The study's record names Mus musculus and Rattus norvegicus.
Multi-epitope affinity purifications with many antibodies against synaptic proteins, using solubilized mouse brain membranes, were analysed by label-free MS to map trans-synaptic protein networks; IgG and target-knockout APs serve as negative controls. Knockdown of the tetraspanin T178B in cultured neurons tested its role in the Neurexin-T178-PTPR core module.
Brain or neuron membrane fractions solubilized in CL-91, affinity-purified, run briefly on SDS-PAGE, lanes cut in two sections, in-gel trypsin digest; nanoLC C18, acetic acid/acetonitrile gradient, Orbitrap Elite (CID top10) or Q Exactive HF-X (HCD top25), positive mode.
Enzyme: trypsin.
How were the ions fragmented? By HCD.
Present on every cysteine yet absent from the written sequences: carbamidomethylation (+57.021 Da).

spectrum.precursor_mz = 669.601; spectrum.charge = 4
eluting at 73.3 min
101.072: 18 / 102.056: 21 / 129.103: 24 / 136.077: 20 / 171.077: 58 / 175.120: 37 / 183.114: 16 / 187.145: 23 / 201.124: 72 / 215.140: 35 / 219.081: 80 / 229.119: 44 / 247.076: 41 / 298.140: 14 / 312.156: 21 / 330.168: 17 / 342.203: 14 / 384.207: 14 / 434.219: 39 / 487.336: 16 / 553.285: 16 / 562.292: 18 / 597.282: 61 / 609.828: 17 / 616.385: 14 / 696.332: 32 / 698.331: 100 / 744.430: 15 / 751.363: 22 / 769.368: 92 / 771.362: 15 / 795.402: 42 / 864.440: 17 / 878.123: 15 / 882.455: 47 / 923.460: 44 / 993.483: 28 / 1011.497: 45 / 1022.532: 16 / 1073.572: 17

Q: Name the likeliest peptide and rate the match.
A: GTETHGLVQVTLLDTVELATYCVR
Confidence: confident, 99%
Next best: none

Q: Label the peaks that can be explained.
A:
| m/z | ion |
|---|---|
| 698.33 | y5 |
| 769.37 | y6 |
| 201.12 | internal VT |
| 597.28 | y4 |
| 882.46 | y7 |
| 1011.50 | y8 |
| 923.46 | b9 |
| 229.12 | internal LD |
| 795.40 | b8 |
| 434.22 | y3 |
| 175.12 | y1 |
| 215.14 | internal TL |
| 696.33 | b7 |
| 993.48 | y8-H2O |
| 187.15 | internal TL-CO |
| 751.36 | y6-H2O |
| 102.06 | E immonium |
| 312.16 | internal LDT-H2O |
| 136.08 | Y immonium |
| 101.07 | Q immonium |
| 562.29 | b11^2 |
| 609.83 | b12-H2O^2 |
| 330.17 | internal LDT |
| 864.44 | y7-H2O |
| 1022.53 | b10 |
| 183.11 | internal VT-H2O |
| 553.29 | b11-H2O^2 |
| 342.20 | internal LLD |

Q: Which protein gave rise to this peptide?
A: Receptor-type tyrosine-protein phosphatase delta (Ptprd, Q64487, Mus musculus), residues 1473 to 1496; number of other genes with the same peptide: 2.